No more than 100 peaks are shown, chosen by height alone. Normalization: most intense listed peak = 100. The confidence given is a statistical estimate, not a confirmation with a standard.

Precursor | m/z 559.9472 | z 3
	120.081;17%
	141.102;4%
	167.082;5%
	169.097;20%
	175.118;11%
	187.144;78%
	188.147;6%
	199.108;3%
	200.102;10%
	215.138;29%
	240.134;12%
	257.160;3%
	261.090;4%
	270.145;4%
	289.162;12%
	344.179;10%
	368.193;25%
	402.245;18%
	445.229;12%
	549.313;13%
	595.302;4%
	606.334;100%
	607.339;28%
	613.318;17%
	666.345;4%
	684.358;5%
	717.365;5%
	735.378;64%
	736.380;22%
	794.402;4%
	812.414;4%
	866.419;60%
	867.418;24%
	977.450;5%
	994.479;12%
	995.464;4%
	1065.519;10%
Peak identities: y1 +R (175.118), y2 +N (289.162), y3 +L (402.245), y4 +F (549.313), y5 +G (606.334), y6 +E (735.378), y6 2+ (368.193), y7 +M (866.419), y8 +Q (994.479), y9 +A (1065.519), b2 +TL (215.138), b3 +E (344.179), b4 +T (445.229), b6 +PA (613.318), b7 +A (684.358), b8 +Q (812.414), y6-H2O (717.365), y8-NH3 (977.450), b6-H2O (595.302), b7-H2O (666.345), b8-H2O (794.402), a2 (187.144), int(PA-CO) (141.102), int(PA) (169.097), int(TP) (199.108), int(AQ) (200.102), int(PAA) (240.134), int(ME) (261.090), int(TPA) (270.145), imm. F (120.081), a2 isotope (188.147), y5 isotope (607.339), y6 isotope (736.380), y7 isotope (867.418)
Leading candidate: TLETPAAQMEGFLNR
Assignment confidence: very high
Alternatives: none
Monoisotopic mass: 1676.8192 Da
Precursor mass error: +0.3 ppm
Bonds covered: 12 of 14
Organism: Mus musculus
Observed mass: 1676.820 Da

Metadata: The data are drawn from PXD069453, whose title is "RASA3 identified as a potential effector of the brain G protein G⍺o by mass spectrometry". The sample material stems from Mus musculus. Whole brain lysate pretreated with GDP or GTPγS; anti-Gαo or control IgG crosslinked-bead IP; short SDS-PAGE gel plug, in-gel trypsin digestion; nanoACQUITY UPLC C18, Q Exactive Plus DDA HCD. Conditions of this sample: material: whole brain lysate immunoprecipitate; treatment: anti-Gαo IP, GTPγS; dose: 100 µM nucleotide; extract: gel plug in-gel tryptic digest. Proteins were subjected to digestion with trypsin. The peptides were measured on Q Exactive Plus.